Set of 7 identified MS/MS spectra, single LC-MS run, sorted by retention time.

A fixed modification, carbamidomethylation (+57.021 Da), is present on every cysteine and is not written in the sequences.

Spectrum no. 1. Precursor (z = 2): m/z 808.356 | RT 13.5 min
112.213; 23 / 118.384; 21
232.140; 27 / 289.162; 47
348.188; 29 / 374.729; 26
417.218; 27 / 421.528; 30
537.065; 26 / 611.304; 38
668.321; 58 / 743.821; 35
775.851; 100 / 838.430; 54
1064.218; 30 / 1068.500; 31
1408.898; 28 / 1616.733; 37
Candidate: GAGGGSDM[Oxidation]QGLGGHQGGR via the M+1 peak
Posterior probability: 0.90
Monoisotopic mass: 1613.6965 Da; Bond coverage: 7 of 17
Peak assignments:
775.851 → precursor-64^2
668.321 → y(7)
838.430 → y(9)
289.162 → y(3)
611.304 → y(6)
743.821 → y(16)^2
417.218 → y(4)
232.140 → y(2)

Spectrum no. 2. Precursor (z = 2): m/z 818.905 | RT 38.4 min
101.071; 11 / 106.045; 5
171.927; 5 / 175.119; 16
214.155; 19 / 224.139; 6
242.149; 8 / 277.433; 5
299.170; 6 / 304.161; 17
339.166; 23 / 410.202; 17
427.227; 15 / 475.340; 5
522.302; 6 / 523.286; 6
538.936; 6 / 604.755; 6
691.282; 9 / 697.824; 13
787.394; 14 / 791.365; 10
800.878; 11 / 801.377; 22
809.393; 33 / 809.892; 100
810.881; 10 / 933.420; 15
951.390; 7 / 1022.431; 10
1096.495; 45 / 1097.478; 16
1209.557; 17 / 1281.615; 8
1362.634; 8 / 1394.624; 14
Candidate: QLNAIYNKEEEER via the M+1 peak
Posterior probability: 0.99
Monoisotopic mass: 1634.7900 Da; Bond coverage: 8 of 12
Peak assignments:
809.892 → precursor-17^2
1096.495 → y(8)
809.393 → precursor-18^2
339.166 → b(3)-17
801.377 → y(6)-18
214.155 → a(2)
410.202 → y(6)^2
304.161 → y(2)
1209.557 → y(9)
175.119 → y(1)
933.420 → y(7)
427.227 → b(4)
697.824 → y(11)^2
101.071 → a(1)
691.282 → y(5)
242.149 → b(2)
299.170 → int. LNA
522.302 → b(5)-18
523.286 → b(5)-17
224.139 → b(2)-18

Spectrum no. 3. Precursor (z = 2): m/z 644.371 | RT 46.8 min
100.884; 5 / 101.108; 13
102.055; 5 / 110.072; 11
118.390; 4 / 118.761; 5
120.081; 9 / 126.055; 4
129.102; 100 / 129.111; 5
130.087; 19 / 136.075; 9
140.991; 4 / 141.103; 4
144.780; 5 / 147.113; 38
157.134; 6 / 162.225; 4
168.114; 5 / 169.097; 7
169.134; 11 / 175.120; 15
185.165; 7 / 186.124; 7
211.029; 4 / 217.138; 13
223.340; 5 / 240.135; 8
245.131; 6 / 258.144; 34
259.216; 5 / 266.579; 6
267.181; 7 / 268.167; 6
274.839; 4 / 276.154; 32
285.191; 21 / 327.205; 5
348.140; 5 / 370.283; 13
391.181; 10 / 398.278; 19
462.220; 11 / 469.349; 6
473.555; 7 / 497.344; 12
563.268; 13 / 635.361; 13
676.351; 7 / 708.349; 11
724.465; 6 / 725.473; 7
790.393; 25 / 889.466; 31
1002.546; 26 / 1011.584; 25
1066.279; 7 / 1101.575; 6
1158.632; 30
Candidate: KGVIVNLTADEK via the M+1 peak
Posterior probability: 0.99
Monoisotopic mass: 1285.7242 Da; Bond coverage: 11 of 11
Peak assignments:
129.102 → y(1)-18
147.113 → y(1)
258.144 → y(2)-18
276.154 → y(2)
889.466 → y(8)
1158.632 → y(11)
1002.546 → y(9)
790.393 → y(7)
1011.584 → b(10)
285.191 → b(3)
398.278 → b(4)
130.087 → y(1)-17
635.361 → precursor-17^2
370.283 → a(4)
563.268 → y(5)
101.108 → a(1)
497.344 → b(5)
462.220 → y(4)
391.181 → y(3)
725.473 → b(7) isotope
676.351 → y(6)
186.124 → b(2)
169.097 → b(2)-17
267.181 → b(3)-18
469.349 → a(5)
724.465 → b(7)
268.167 → b(3)-17
102.055 → Imm-E
327.205 → int. IVN
168.114 → b(2)-18

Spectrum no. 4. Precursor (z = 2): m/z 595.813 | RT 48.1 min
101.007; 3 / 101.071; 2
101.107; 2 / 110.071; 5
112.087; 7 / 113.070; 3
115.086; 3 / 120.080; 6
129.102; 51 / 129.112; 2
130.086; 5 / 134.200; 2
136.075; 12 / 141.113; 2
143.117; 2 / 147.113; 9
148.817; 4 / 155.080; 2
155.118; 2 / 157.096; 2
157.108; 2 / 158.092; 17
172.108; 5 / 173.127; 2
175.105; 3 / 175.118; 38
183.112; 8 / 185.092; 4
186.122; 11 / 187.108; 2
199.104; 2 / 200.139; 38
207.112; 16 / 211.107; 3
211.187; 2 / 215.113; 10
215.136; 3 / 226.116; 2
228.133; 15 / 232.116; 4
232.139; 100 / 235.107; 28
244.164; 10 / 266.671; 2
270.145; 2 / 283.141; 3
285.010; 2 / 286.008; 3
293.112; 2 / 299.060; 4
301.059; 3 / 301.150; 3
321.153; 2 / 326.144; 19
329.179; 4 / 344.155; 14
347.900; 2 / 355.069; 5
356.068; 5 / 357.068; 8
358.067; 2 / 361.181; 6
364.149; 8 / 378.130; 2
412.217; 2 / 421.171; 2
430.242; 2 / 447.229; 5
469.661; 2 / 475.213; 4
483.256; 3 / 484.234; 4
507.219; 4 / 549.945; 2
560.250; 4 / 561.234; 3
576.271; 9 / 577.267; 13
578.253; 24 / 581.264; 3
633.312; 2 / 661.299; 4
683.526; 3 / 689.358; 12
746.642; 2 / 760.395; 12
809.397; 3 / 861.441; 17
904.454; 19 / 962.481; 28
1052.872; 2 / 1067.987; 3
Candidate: NLTTAIEQSGR via the M+1 peak
Posterior probability: 0.99
Monoisotopic mass: 1188.6099 Da; Bond coverage: 8 of 10
Peak assignments:
232.139 → y(2)
200.139 → a(2)
175.118 → y(1)
962.481 → y(9)
861.441 → y(8)
158.092 → y(1)-17
228.133 → b(2)
760.395 → y(7)
689.358 → y(6)
215.113 → y(2)-17
576.271 → y(5)
112.087 → Imm-R-17
447.229 → y(4)
329.179 → b(3)
484.234 → b(5)-17
483.256 → b(5)-18
211.107 → b(2)-17
215.136 → int. LT
412.217 → b(4)-18
157.108 → y(1)-18
101.071 → Imm-Q
129.112 → Imm-R

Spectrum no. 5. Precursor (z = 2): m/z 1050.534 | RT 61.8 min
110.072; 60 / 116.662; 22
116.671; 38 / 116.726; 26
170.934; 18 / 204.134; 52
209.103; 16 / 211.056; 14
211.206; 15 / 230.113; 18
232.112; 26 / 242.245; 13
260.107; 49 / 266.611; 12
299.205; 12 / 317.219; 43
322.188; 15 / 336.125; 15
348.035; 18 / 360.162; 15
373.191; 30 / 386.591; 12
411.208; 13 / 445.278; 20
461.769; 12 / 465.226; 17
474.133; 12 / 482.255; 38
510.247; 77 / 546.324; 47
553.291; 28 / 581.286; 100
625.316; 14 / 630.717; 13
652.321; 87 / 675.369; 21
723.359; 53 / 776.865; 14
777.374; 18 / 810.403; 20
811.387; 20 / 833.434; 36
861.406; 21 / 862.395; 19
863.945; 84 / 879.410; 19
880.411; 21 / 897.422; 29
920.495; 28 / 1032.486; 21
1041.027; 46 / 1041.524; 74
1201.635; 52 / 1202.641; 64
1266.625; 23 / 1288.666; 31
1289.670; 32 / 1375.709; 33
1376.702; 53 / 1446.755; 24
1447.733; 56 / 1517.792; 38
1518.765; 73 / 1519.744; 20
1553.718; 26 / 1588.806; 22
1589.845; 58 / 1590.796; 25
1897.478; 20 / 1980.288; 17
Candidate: CVLHAAASSPTGLSAETQIGK via the M+2 peak
Posterior probability: 0.99
Monoisotopic mass: 2097.0525 Da; Bond coverage: 14 of 20
Peak assignments:
581.286 → b(5)
652.321 → b(6)
510.247 → b(4)
1041.524 → precursor-17^2 isotope
1202.641 → y(12) isotope
110.072 → Imm-H
1376.702 → y(14) isotope
723.359 → b(7)
1201.635 → y(12)
204.134 → y(2)
260.107 → b(2)
546.324 → y(5)
1041.027 → precursor-17^2
317.219 → y(3)
1517.792 → y(16)
482.255 → a(4)
833.434 → y(8)
1375.709 → y(14)
1289.670 → y(13) isotope
1288.666 → y(13)
373.191 → b(3)
897.422 → b(9)
553.291 → a(5)
232.112 → a(2)
1446.755 → y(15)
1588.806 → y(17)
880.411 → b(9)-18 isotope
675.369 → y(6)
810.403 → b(8)
445.278 → y(4)
879.410 → b(9)-18
777.374 → b(16)^2 isotope
230.113 → int. TQ
209.103 → int. HA
322.188 → int. LHA
776.865 → b(16)^2
299.205 → y(3)-18

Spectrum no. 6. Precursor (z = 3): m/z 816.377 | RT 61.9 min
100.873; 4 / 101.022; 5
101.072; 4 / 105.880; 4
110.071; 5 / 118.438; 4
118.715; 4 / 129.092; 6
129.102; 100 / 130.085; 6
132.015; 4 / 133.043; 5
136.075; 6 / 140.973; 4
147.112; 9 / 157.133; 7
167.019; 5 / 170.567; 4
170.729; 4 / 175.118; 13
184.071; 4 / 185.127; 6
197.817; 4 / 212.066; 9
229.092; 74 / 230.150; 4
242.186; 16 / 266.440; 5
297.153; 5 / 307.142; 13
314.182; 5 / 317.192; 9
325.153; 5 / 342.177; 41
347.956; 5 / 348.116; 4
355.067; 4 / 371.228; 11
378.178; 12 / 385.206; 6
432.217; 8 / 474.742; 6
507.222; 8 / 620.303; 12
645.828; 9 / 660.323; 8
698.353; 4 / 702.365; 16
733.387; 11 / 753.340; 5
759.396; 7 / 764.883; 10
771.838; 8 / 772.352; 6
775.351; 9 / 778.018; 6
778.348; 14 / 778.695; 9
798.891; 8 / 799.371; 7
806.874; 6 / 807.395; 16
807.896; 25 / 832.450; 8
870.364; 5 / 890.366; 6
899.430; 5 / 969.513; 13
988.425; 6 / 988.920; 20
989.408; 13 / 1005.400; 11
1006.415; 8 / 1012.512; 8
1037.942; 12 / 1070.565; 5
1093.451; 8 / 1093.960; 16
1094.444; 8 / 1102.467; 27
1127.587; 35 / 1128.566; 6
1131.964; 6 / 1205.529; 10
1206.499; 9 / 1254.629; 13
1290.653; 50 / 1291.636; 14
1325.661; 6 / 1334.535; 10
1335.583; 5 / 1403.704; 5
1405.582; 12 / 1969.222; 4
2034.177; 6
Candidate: IKEVTMNSHAESLDDDLDDAAR via the M+2 peak
Posterior probability: 0.98
Monoisotopic mass: 2444.1125 Da; Bond coverage: 14 of 21
Peak assignments:
1102.467 → y(20)^2
988.920 → y(18)^2 isotope
1093.960 → y(20)-17^2
242.186 → b(2)
778.348 → y(21)^3 isotope
175.118 → y(1)
1037.942 → y(19)^2
1405.582 → y(13)
1005.400 → y(9)
371.228 → b(3)
1205.529 → y(11)
775.351 → y(7)
317.192 → y(3)
771.838 → y(14)^2
660.323 → y(6)
432.217 → y(4)
1093.451 → y(20)-18^2
890.366 → y(8)
988.425 → y(18)^2
778.018 → y(21)^3
110.071 → Imm-H

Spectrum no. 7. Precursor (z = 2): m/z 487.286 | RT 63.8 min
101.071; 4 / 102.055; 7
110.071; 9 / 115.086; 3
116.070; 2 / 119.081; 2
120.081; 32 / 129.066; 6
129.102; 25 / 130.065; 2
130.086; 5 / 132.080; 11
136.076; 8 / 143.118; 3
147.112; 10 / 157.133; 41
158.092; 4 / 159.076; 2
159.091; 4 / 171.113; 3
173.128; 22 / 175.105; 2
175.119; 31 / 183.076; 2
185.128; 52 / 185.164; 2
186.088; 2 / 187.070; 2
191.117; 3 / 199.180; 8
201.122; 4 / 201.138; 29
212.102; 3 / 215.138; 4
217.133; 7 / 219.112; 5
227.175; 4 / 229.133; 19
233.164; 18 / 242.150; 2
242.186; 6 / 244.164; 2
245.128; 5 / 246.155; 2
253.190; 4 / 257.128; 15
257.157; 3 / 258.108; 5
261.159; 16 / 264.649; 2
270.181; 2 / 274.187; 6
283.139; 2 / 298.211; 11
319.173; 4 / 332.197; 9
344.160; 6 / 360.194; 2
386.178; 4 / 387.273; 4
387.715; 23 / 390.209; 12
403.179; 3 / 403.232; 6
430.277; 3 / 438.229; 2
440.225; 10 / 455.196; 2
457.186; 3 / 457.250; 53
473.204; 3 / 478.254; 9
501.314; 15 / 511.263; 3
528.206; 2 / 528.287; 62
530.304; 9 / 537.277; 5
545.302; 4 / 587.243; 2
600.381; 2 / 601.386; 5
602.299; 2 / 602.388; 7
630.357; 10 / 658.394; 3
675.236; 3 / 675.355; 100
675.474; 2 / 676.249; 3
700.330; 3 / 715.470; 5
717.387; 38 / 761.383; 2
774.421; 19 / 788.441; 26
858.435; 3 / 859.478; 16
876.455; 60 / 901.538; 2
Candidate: LAIFAPNAR via the M+1 peak
Posterior probability: 0.99
Monoisotopic mass: 971.5553 Da; Bond coverage: 8 of 8
Peak assignments:
675.355 → y(6)
528.287 → y(5)
457.250 → y(4)
185.128 → b(2)
157.133 → a(2)
120.081 → Imm-F
175.119 → y(1)
788.441 → y(7)
233.164 → int. IF-28
261.159 → int. IF
859.478 → y(8)
298.211 → b(3)
440.225 → y(4)-17
332.197 → int. AIF
403.232 → int. AIFA
219.112 → int. FA
158.092 → y(1)-17
212.102 → int. PN
511.263 → y(5)-17
191.117 → int. FA-28
360.194 → y(3)
283.139 → int. APN
246.155 → y(2)
186.088 → int. NA
264.649 → y(5)^2

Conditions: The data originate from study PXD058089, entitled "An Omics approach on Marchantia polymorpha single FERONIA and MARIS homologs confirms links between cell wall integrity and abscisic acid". Species sampled: Marchantia polymorpha. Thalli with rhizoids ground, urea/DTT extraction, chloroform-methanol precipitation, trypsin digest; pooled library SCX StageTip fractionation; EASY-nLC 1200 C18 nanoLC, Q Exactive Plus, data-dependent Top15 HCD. Recorded for this sample: run type: fraction series; material: thallus with rhizoids; pooled conditions: Tak-1, Tak-2, Mpfer-1, Mpmri-1; extract: strong cation exchange fractionation; fraction: SCX fraction 8. Proteins were digested with trypsin. Fragmentation: HCD; instrument: Q Exactive Plus.